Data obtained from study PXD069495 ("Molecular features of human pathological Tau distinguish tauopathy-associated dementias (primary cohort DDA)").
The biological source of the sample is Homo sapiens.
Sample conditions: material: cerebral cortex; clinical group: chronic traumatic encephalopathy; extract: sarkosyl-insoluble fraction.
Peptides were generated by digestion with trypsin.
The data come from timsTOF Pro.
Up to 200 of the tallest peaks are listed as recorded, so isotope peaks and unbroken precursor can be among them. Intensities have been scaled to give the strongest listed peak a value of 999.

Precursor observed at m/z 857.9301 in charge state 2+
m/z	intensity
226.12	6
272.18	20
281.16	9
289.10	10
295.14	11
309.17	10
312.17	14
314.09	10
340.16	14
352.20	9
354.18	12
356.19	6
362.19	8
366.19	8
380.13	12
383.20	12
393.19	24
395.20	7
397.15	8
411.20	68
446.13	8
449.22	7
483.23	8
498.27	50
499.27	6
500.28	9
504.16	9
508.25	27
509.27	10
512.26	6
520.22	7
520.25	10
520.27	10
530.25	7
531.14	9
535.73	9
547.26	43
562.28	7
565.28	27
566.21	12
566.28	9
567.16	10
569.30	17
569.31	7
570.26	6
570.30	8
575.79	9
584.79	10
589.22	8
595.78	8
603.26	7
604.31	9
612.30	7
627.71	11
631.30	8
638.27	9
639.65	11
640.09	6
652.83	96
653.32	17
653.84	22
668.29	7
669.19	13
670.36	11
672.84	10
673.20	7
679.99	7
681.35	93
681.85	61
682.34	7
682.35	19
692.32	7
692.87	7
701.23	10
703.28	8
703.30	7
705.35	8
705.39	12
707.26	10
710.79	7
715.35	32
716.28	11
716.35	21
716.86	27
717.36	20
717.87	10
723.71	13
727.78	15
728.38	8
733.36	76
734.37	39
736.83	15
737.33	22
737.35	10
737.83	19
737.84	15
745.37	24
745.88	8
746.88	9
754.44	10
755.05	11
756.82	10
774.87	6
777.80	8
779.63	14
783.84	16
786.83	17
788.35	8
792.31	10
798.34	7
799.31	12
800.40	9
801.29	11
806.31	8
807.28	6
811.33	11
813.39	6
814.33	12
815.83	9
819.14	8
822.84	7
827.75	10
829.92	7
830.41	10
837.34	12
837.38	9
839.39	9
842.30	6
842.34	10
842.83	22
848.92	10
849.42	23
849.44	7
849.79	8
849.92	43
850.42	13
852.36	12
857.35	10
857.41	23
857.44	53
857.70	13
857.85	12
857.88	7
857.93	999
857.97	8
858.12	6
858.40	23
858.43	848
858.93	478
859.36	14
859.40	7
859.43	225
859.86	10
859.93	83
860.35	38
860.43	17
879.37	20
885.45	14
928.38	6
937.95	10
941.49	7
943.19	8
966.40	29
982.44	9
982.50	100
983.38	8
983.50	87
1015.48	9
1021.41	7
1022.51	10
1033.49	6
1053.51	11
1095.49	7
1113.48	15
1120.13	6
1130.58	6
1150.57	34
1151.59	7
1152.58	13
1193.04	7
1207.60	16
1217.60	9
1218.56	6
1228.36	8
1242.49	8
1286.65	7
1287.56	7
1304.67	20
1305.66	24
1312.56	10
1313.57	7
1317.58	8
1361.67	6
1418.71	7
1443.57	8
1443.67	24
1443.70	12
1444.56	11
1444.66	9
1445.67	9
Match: GPAGAGPGPAPGTGTAPEPR
Confidence: near certain
PTMs: none; Monoisotopic mass: 1713.8434 Da; Error: +1.3 ppm; Share of listed intensity explained: 42%; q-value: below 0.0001; Protein: Disks large-associated protein 3 (DLGAP3, O95886); Location: 144-163; Species: Homo sapiens; Order taken from the database: G1-A3, P9-A10, G12-G14, P17-E18, P19-R20
Peak identities:
  226.12 b3
  272.18 y2
  354.18 b5
  383.20 y3-18
  393.19 b6-18
  411.20 b6
  498.27 y4
  499.27 y4 M+1
  508.25 b7
  547.26 b8-18
  565.28 b8
  566.28 b8 M+1
  569.30 y5
  570.30 y5 M+1
  575.79 y12(2+)
  604.31 y13(2+)
  652.83 y14(2+)
  653.32 y6-17
  670.36 y6
  672.84 y15-17(2+)
  681.35 y15(2+)
  681.85 y15(2+) M+1
  682.35 y15(2+) M+2
  715.35 b10-18
  716.35 b10-18 M+1
  716.86 y16(2+)
  717.36 y16(2+) M+1
  733.36 b10
  734.37 b10 M+1
  745.37 y17(2+)
  745.88 y17(2+) M+1
  830.41 b11
  848.92 precursor-18(2+)
  849.42 precursor-17(2+)
  849.92 precursor-17(2+) M+1
  850.42 precursor-17(2+) M+2
  857.93 precursor(2+)
  885.45 y9
  982.50 y10
  983.50 y10 M+1
  1150.57 y12
  1207.60 y13
  1217.60 b16
  1286.65 y14-18
  1304.67 y14
  1305.66 y14 M+1
  1361.67 y15
  1443.70 b18